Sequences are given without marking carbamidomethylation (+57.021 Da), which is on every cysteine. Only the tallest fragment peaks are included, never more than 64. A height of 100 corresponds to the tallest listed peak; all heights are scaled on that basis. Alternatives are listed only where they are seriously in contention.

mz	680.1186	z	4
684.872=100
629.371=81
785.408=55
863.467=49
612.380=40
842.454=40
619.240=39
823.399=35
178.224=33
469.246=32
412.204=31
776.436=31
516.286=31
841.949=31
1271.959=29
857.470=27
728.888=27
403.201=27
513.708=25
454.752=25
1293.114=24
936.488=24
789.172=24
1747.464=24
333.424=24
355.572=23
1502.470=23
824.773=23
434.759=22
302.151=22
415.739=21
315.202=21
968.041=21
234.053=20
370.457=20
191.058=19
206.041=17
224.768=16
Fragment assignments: 612.380 -> y_6 | 684.872 -> y_12²⁺ | 785.408 -> y_14²⁺ | 841.949 -> y_15²⁺ | 823.399 -> b_8 | 412.204 -> b_8²⁺ | 936.488 -> b_9 | 403.201 -> b_8-H2O²⁺ | 842.454 -> y_15²⁺+i
First choice: QATHNITGLVLNSPFFDLHGPGILR 0.90
Modified residues: none
Elemental formula: C124H193N35O34
Theoretical neutral mass: 2716.4449 Da
Precursor error: +0.1 ppm
Bonds covered: 6 of 24
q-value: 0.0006
Order taken from the database: Q1-G8, N12-S13, P14-H19, G20-R25

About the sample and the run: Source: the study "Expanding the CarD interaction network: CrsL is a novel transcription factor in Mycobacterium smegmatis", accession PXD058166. Material from Mycolicibacterium smegmatis was analysed. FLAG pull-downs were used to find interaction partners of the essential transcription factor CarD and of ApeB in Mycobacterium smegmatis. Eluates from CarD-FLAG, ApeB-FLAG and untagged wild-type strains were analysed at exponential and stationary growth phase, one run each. Recorded for this sample: material: cells; genotype: CarD-FLAG; treatment: anhydrotetracycline induction; dose: 1 ng/mL anhydrotetracycline; time: exponential phase (6 h); medium: Middlebrook 7H9 with 0.2% glycerol and 0.05% Tween 80; extract: anti-FLAG immunoprecipitation eluate. Digestion of the proteins employed trypsin. The mass spectrometer used was Orbitrap Fusion Lumos, with HCD as the fragmentation method.